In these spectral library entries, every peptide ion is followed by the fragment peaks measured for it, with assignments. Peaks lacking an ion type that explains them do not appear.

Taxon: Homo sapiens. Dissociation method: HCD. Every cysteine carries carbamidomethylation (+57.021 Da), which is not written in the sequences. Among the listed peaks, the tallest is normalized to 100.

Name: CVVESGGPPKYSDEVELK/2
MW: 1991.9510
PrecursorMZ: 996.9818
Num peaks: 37
129.10 31 y(1)-H2O
130.09 8 y(1)-NH3
133.04 8 a(1)
136.08 5 immonium Y
147.11 35 y(1)
229.12 7 internal-VE
232.11 83 a(2)
242.19 5 y(2)-H2O
260.11 100 b(2)
260.20 39 y(2)
323.21 18 internal-PPK
331.18 8 a(3)
359.17 37 b(3)
371.23 8 y(3)-H2O
389.24 8 y(3)
460.22 5 a(4)
488.22 19 b(4)
488.31 8 y(4)
617.35 9 y(5)
652.84 6 y(11)(2+)
689.30 5 b(7)
753.37 10 y(14)(2+)
817.90 6 y(15)(2+)
818.39 6 y(15)(2+) M+1
819.41 17 y(7)
867.42 9 y(16)(2+)
982.46 18 y(8)
987.97 8 precursor-H2O(2+)
988.47 21 precursor-NH3(2+)
1207.62 7 y(10)
1304.67 37 y(11)
1361.70 6 y(12)
1376.61 16 b(13)
1418.73 14 y(13)
1505.72 36 y(14)
1634.80 8 y(15)
1733.80 9 b(16)
Match probability: 99%

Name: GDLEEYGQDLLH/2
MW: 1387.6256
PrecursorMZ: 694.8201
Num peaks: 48
101.07 9 immonium Q
102.06 16 immonium E
110.07 32 immonium H
136.08 43 immonium Y
156.08 100 y(1)
173.06 12 b(2)
186.09 6 internal-GQ
201.12 20 internal-DL-CO
215.14 43 internal-LE-CO
225.12 5 internal-LE-H2O
229.12 12 internal-DL
231.10 12 internal-EE-CO
241.08 12 internal-EE-H2O
243.13 61 internal-LE
244.09 6 internal-QD
251.15 8 y(2)-H2O
258.15 16 a(3)
259.09 19 internal-EE
268.13 6 b(3)-H2O
269.16 45 y(2)
286.14 46 b(3)
301.11 13 internal-GQD
342.20 8 internal-DLL
349.15 9 internal-YGQ
354.17 5 internal-LEE-H2O
357.18 8 internal-QDL
358.16 5 internal-DLE
372.18 18 internal-LEE
382.25 18 y(3)
387.19 14 a(4)
397.17 11 b(4)-H2O
414.20 14 internal-GQDL
415.18 18 b(4)
423.21 6 y(7)(2+)
464.18 13 internal-YGQD
497.27 27 y(4)
526.21 7 b(5)-H2O
544.23 11 b(5)
608.31 10 y(5)-NH3
625.33 8 y(5)
664.34 5 y(6)-H2O
665.33 6 y(6)-NH3
682.35 89 y(6)
845.42 90 y(7)
956.45 25 y(8)-H2O
974.46 52 y(8)
1085.49 17 y(9)-H2O
1103.50 26 y(9)
Match probability: 99%

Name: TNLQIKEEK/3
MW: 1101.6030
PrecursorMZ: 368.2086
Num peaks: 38
129.10 100 y(1)-H2O
130.09 39 y(1)-NH3
147.11 35 y(1)
198.09 6 b(2)-H2O
199.07 10 b(2)-NH3
200.14 54 internal-NL-CO
214.16 5 internal-LQ-CO
216.10 34 b(2)
228.13 36 internal-NL
241.08 3 internal-EE-H2O
242.15 38 internal-LQ
242.19 20 internal-IK
258.14 78 y(2)-H2O
258.64 10 y(4)-NH3(2+)
259.09 6 internal-EE
276.16 54 y(2)
311.17 5 b(3)-H2O
323.69 4 y(5)(2+)
329.18 3 b(3)
353.22 9 internal-IKE-H2O
356.19 14 internal-NLQ
371.23 11 internal-IKE
378.72 36 y(6)-H2O(2+)
379.21 55 y(6)-NH3(2+)
387.19 74 y(3)-H2O
405.20 31 y(3)
440.21 5 b(4)-NH3
444.26 41 y(7)(2+)
492.77 52 y(8)-NH3(2+)
500.28 12 internal-IKEE
501.29 25 y(8)(2+)
515.28 14 y(4)-H2O
533.29 50 y(4)
628.36 18 y(5)-H2O
646.38 80 y(5)
756.43 15 y(6)-H2O
757.41 34 y(6)-NH3
774.44 19 y(6)
Match probability: 99%

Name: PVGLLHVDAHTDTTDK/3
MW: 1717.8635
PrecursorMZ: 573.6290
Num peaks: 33
110.07 27 immonium H
129.10 20 y(1)-H2O
130.09 13 y(1)-NH3
147.11 16 y(1)
169.13 100 a(2)
197.13 34 b(2)
254.15 24 b(3)
262.14 21 y(2)
270.18 3 internal-VGL
309.19 3 b(6)(2+)
339.24 14 a(4)
352.16 3 internal-HVD
363.19 7 y(3)
367.23 11 b(4)
400.18 2 y(7)-H2O(2+)
421.26 13 internal-GLLH
435.70 3 y(8)-H2O(2+)
452.33 3 a(5)
464.23 14 y(4)
465.24 7 internal-LHVD
480.31 2 b(5)
579.26 7 y(5)
617.38 2 b(6)
620.28 10 y(11)(2+)
620.78 10 y(11)(2+) M+1
662.30 2 y(6)-H2O
680.31 17 y(6)
761.88 9 y(14)(2+)
831.47 3 b(8)
888.41 11 y(8)
1003.43 20 y(9)
1102.50 13 y(10)
1239.55 6 y(11)
Match probability: 99%

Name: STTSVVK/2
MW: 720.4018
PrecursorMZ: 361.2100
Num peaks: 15
129.10 82 y(1)-H2O
130.09 66 y(1)-NH3
147.11 100 y(1)
161.09 48 a(2)
171.08 30 b(2)-H2O
189.09 43 b(2)
228.17 9 y(2)-H2O
246.18 79 y(2)
270.15 56 internal-TSV-H2O
272.13 6 b(3)-H2O
288.16 41 internal-TSV
345.25 8 y(3)
432.28 55 y(4)
515.32 10 y(5)-H2O
533.33 90 y(5)
Match probability: 99%

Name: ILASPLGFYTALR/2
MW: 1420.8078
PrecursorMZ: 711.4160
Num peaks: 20
120.08 5 immonium F
136.08 4 immonium Y
159.08 5 internal-AS
175.12 9 y(1)
183.15 22 internal-PL-CO
199.18 69 a(2)
211.14 5 internal-PL
227.18 67 b(2)
254.15 9 internal-LAS-H2O
272.16 7 internal-LAS
298.21 7 b(3)
460.29 7 y(4)
562.81 6 y(10)(2+)
623.35 21 y(5)
770.43 11 y(6)
827.45 75 y(7)
940.53 26 y(8)
1037.58 100 y(9)
1124.61 22 y(10)
1195.65 56 y(11)
Match probability: 99%